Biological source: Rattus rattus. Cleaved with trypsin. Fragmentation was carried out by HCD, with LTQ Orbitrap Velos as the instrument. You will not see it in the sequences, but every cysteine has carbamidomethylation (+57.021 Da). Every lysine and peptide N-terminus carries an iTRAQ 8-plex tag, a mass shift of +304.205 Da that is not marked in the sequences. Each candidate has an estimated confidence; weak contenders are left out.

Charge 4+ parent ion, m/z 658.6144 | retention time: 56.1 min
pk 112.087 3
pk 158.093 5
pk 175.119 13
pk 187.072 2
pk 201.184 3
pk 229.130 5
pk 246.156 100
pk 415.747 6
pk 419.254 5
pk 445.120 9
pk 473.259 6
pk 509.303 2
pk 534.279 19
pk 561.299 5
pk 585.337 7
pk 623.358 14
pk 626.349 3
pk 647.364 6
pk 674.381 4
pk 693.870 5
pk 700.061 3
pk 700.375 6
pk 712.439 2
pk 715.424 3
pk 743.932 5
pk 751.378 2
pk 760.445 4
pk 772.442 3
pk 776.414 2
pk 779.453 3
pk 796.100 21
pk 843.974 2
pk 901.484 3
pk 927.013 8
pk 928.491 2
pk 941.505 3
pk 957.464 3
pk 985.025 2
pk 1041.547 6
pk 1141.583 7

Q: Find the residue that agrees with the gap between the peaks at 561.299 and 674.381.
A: The gap comes to 113.082. The residue that fits is leucine or isoleucine (L/I), residue mass 113.084.

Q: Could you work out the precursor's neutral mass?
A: 2630.428 Da, calculated as (m/z − 1.00728) × 4.

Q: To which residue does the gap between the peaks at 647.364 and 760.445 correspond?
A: The gap equals 113.081 and corresponds to leucine or isoleucine (L/I), which has a residue mass of 113.084.

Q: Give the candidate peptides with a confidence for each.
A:
1. NDLLTRLDALGAEDRLTVDAR - almost certain

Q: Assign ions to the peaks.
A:
175.119	y1
246.156	y2
561.299	y5
674.381	y6
415.747	y7^2
473.259	y8^2
693.870	y13^2
751.378	y14^2
700.061	y19^3
419.254	b1
534.279	b2
647.364	b3
760.445	b4
509.303	b6^2
623.358	b8^2
715.424	b10^2
743.932	b11^2
779.453	b12^2
843.974	b13^2
901.484	b14^2
796.100	b19^3
158.093	y1-NH3
229.130	y2-NH3
928.491	y8-NH3
187.072	internal-DA
112.087	imm. R-NH3

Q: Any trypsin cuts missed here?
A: n = 2; after R6 and R15.

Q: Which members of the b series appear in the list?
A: b1, b2, b3, b4, b6, b8, b10, b11, b12, b13, b14 and b19.